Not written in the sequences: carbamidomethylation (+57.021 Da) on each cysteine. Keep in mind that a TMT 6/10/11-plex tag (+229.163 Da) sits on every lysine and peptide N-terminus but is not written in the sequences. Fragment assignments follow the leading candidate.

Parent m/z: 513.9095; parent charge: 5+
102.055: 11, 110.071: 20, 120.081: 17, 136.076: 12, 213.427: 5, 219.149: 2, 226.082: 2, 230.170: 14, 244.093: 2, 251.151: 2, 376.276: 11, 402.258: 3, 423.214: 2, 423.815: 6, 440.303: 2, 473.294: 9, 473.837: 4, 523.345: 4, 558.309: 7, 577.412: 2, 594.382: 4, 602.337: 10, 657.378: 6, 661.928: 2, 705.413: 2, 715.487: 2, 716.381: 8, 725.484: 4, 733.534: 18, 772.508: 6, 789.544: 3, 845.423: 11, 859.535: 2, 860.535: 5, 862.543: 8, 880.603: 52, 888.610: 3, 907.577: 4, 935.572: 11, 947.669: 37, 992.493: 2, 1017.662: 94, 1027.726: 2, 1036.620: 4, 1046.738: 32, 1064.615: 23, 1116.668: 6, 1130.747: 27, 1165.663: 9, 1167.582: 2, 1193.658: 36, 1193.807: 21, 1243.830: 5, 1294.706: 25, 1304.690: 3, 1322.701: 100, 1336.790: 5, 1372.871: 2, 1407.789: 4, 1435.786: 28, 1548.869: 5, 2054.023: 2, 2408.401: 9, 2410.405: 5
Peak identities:
m/z 376.276: y1
m/z 733.534: y2
m/z 880.603: y3
m/z 1017.662: y4
m/z 1130.747: y5
m/z 1243.830: y6
m/z 1372.871: y7
m/z 715.487: b2
m/z 772.508: b3
m/z 935.572: b4
m/z 1064.615: b5
m/z 1193.658: b6
m/z 1322.701: b7
m/z 1435.786: b8
m/z 1548.869: b9
m/z 1304.690: b7-H2O
m/z 907.577: a4
m/z 1036.620: a5
m/z 1165.663: a6
m/z 1294.706: a7
m/z 1407.789: a8
m/z 251.151: internal-IH
m/z 102.055: imm(E)
m/z 110.071: imm(H)
m/z 120.081: imm(F)
m/z 136.076: imm(Y)
m/z 230.170: intact tag
Assignment: QKGYEEEIIHFKK, secure
Precursor error: -1.0 ppm; Cleavages seen: 11 of 12; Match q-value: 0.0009; Protein match: DNA repair protein RAD50 (RAD50, Q92878); Observed mass: 2564.511 Da; Order taken from the database: Q1-K2

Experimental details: Sample from Homo sapiens. Sample conditions: material: esophageal biopsy; multiplexed: Barrett's esophagus, paired adjacent normal and non-Barrett's control biopsies. Digest: trypsin. Spectra were acquired on Q Exactive HF-X. Multiply charged fragments may be listed at their singly charged m/z, since the data were charge-deconvoluted.